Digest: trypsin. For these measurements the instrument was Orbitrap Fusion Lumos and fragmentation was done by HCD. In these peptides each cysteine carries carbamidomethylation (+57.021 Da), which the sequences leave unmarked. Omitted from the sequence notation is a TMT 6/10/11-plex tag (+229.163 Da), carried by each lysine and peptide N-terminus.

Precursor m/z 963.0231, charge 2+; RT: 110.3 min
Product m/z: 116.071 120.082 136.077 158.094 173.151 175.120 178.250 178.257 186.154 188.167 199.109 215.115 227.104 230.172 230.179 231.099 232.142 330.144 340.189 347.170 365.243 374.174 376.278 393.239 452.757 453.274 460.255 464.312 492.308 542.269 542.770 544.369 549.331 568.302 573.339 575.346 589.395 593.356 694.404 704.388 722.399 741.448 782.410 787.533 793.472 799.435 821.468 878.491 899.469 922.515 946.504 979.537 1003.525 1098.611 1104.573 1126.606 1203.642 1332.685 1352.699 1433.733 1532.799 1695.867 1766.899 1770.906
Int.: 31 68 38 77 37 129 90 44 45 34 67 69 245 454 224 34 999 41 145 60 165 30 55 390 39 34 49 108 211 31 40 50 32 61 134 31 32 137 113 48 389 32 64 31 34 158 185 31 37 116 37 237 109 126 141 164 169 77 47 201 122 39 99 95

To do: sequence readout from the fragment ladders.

Precursor (2+) at m/z 963.0231: neutral mass 1924.032 Da.

y ions, from the C-terminus, starting at water plus a proton (19.018):
y1 175.120: +156.102 = R
y2 232.142: +57.022 = G
y3 347.170: +115.028 = D
y4 460.255: +113.085 = L/I
y5 573.339: +113.084 = L/I
y7 799.435: +226.096 = a gap consistent with E + P
y8 946.504: +147.069 = F
y9 1003.525: +57.021 = G
y10 1104.573: +101.048 = T
y11 1203.642: +99.069 = V
y12 1332.685: +129.043 = E
y13 1433.733: +101.048 = T
y14 1532.799: +99.066 = V
Interval from the last y ion to the full peptide (MH+): 392.24 = Y with the terminal +229.16

b series from the N-terminal end, starting value H+ (1.007):
b1 393.239: +392.232 = Y with the terminal +229.16
b2 492.308: +99.069 = V
b3 593.356: +101.048 = T
b4 722.399: +129.043 = E
b5 821.468: +99.069 = V
b6 922.515: +101.047 = T
b7 979.537: +57.022 = G
b8 1126.606: +147.069 = F
b10 1352.699: +226.093 = a gap consistent with E + P

These singly charged ions give only part of the sequence: YVTEVTGF[226.093]LLDGR. Read L as L or I.

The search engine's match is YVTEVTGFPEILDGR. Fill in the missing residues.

226.093 = PE (calculated 226.095)
Whole peptide: calculated 1924.014 Da, measured 1924.032.

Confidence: firm
Assignments: 120.082: imm(F), 136.077: imm(Y), 158.094: y1-NH3, 175.120: y1, 199.109: internal PE-CO, 215.115: y2-NH3, 227.104: internal PE, 230.172: tag ion, 231.099: internal TE, 232.142: y2, 330.144: y3-NH3, 340.189: internal PEI, 347.170: y3, 365.243: a1, 374.174: internal FPE, 393.239: b1, 453.274: internal PEIL, 460.255: y4, 464.312: a2, 492.308: b2, 568.302: internal PEILD, 573.339: y5, 575.346: b3-H2O, 593.356: b3, 694.404: a4, 704.388: b4-H2O, 722.399: b4, 782.410: y7-NH3, 793.472: a5, 799.435: y7, 821.468: b5, 922.515: b6, 946.504: y8, 979.537: b7, 1003.525: y9, 1098.611: a8, 1104.573: y10, 1126.606: b8, 1203.642: y11, 1332.685: y12, 1352.699: b10, 1433.733: y13, 1532.799: y14